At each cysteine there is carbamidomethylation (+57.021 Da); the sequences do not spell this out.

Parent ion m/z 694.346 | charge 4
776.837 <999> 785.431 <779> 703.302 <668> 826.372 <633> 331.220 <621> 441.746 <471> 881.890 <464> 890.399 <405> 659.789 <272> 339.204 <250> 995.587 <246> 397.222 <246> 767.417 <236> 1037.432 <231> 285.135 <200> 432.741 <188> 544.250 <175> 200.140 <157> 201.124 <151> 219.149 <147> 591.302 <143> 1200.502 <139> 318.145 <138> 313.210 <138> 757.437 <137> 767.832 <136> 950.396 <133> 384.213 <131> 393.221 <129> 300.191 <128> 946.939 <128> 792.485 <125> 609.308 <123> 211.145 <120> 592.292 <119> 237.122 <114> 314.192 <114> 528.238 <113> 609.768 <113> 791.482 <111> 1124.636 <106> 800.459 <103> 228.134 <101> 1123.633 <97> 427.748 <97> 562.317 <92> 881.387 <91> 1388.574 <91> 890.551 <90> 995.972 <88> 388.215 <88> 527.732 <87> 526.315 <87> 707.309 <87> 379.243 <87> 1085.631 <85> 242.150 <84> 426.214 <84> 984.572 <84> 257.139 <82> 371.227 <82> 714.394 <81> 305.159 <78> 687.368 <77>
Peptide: KIHFSTAPIQVFSTYSNEDYDRR (confidence 99%)
Calculated mass: 2773.3460 Da
Backbone bonds with an ion: 14 of 22
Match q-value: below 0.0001
Protein: Neurabin-2 (PPP1R9B, Q96SB3)
Location: 448-470
Taxon: Homo sapiens
Precursor neutral mass: 2773.355 Da
Fragment assignments: 200.140 is int. QV-CO | 211.145 is int. PI | 228.134 is int. QV | 242.150 is int. IQ | 285.135 is y6+++ | 305.159 is y4++ | 313.210 is y2-H2O | 314.192 is y2-NH3 | 331.220 is y2 | 339.204 is int. PIQ | 379.243 is b3 | 384.213 is b7-H2O++ | 393.221 is b7++ | 432.741 is b8-H2O++ | 441.746 is b8++ | 526.315 is b4 | 527.732 is y8++ | 528.238 is y8++ 13C | 562.317 is b10++ | 591.302 is y4-H2O | 592.292 is y4-NH3 | 609.308 is y4 | 659.789 is y10++ | 703.302 is y11++ | 707.309 is y5-NH3 | 714.394 is b6 | 757.437 is a7 | 767.417 is b7-H2O | 767.832 is y12-H2O++ | 776.837 is y12++ | 785.431 is b7 | 826.372 is y13++ | 881.387 is y14-H2O++ | 881.890 is y14-NH3++ | 890.399 is y14++ | 946.939 is y15++ | 950.396 is y7-NH3 | 1037.432 is y8-NH3 | 1123.633 is b10 | 1124.636 is b10 13C | 1200.502 is y9-NH3 | 1388.574 is y11-NH3

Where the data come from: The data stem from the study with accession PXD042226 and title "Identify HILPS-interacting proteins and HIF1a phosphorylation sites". Sample source (organism): Homo sapiens. Conditions of this sample: material: in vitro kinase reaction (recombinant GST-HIF1a); treatment: kinase: PLK1 T210D (active). The digestion used trypsin. MS2 spectra: HCD, acquired on Q Exactive.